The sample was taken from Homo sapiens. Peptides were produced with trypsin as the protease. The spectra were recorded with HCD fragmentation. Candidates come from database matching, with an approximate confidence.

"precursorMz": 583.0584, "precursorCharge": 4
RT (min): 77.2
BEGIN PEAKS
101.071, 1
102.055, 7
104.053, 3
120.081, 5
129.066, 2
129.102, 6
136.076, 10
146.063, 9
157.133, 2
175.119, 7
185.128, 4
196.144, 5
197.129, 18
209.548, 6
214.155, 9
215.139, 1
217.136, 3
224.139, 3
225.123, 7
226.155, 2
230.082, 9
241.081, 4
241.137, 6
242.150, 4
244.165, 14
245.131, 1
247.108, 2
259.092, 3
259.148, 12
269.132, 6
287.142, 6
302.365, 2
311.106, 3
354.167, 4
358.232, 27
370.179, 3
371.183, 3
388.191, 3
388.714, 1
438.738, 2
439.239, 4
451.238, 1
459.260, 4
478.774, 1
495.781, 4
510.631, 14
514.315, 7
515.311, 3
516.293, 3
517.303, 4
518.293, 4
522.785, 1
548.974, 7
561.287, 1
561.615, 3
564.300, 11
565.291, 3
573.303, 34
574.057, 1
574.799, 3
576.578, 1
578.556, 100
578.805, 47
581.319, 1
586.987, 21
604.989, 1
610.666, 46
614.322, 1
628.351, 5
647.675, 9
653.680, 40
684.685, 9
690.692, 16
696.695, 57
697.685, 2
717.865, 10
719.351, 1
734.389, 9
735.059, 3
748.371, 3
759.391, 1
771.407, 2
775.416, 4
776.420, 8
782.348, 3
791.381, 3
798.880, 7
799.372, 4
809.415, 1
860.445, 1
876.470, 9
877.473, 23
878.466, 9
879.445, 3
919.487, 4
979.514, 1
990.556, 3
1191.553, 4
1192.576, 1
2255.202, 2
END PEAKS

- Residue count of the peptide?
  Residue count: 20.

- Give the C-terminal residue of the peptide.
  The residue is arginine (R).

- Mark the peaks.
  101.071 is a1; 102.055 is immonium E; 175.119 is y1; 214.155 is a2; 224.139 is b2-H2O; 225.123 is b2-NH3; 241.081 is internal EE-H2O; 242.150 is b2; 259.092 is internal EE; 354.167 is b3-NH3; 358.232 is y6²⁺; 459.260 is y8²⁺; 510.631 is y13³⁺; 548.974 is y14³⁺; 578.556 is parent-H2O⁴⁺; 578.805 is parent-NH3⁴⁺; 586.987 is y15³⁺; 610.666 is y16³⁺; 653.680 is y17³⁺; 696.695 is y18³⁺; 734.389 is y19³⁺; 798.880 is b14-H2O²⁺; 799.372 is b14-NH3²⁺

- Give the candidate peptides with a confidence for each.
  QLEEANDLLRTESDTAVRLR
Assignment confidence: 99%
Competing matches: nothing close

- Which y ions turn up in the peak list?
  y1, y6, y8, y13, y14, y15, y16, y17, y18 and y19.

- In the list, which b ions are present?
  b2.

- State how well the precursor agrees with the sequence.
  Theoretical m/z = 583.0581, thus error = +0.5 ppm.